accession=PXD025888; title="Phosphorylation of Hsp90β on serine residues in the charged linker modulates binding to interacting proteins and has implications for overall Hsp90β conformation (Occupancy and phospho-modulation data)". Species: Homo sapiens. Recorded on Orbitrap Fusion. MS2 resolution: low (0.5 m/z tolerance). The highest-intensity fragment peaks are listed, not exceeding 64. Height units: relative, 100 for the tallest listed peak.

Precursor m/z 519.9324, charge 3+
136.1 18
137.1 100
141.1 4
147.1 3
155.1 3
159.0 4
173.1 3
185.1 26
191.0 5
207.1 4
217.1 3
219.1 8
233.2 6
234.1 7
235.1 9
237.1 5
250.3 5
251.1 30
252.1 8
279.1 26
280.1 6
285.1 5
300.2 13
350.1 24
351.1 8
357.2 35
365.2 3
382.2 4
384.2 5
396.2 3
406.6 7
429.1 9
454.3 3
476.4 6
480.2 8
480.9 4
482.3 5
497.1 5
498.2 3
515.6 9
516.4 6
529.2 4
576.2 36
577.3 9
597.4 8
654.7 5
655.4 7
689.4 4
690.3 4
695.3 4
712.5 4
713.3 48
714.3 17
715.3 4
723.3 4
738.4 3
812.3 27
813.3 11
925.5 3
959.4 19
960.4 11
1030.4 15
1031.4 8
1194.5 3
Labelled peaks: imm Y (136.1), y1 (185.1), b2-NH3 (233.2), b2 (250.3), y2 (300.2), y5++ (357.2), b3 (365.2), y6++ (406.6), y3 (429.1), y7++ (480.2), y8++ (515.6), y4 (576.2), y4 M+1 (577.3), y9++ (597.4), y5-H2O (695.3), y5 (713.3), y5 M+1 (714.3), y6 (812.3), y6 M+1 (813.3), y7 (959.4), y7 M+1 (960.4), y8 (1030.4), y8 M+1 (1031.4)
Proposed sequence: LK[Label:13C(6)15N(2)]DYAFVHFEDR[Label:13C(6)15N(4)]
Probability: 99%
Modified residues: a heavy SILAC label on K2 and a heavy SILAC label on R12; Formula: C60[13C]12H102N12[15N]6O20; Precursor error: +0.7 ppm; Share of listed intensity explained: 50%; Measured neutral mass: 1556.775 Da